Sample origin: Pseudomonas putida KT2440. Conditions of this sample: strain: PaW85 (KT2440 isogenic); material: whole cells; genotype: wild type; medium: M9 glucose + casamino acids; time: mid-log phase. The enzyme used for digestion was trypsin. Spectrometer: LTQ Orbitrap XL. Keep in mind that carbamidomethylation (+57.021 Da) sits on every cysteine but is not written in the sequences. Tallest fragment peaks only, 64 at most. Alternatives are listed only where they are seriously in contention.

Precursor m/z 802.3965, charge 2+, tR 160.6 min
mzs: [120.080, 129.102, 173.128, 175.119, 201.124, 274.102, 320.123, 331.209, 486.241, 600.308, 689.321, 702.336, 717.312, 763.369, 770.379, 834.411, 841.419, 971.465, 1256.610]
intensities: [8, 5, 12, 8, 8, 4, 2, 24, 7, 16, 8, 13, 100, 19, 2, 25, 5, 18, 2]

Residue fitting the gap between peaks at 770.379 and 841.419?
Difference 71.040, in line with alanine (A) (residue mass 71.037).

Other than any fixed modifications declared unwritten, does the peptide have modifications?
No, nothing to report.

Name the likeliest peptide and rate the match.
SLFGDLHAYGPDGVR (firm, 99%)

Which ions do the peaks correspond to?
120.080,F immonium
173.128,a2
175.119,y1
201.124,b2
320.123,internal-FGD
331.209,y3
486.241,y9^2+
600.308,y6
702.336,y13^2+
763.369,y7
770.379,b7
834.411,y8
841.419,b8
971.465,y9
1256.610,y12

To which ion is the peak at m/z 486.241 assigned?
The peak at m/z 486.241 is assigned to y9^2+, which represents the last 9 residues (HAYGPDGVR), charge 2+.

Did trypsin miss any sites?
Count: 0.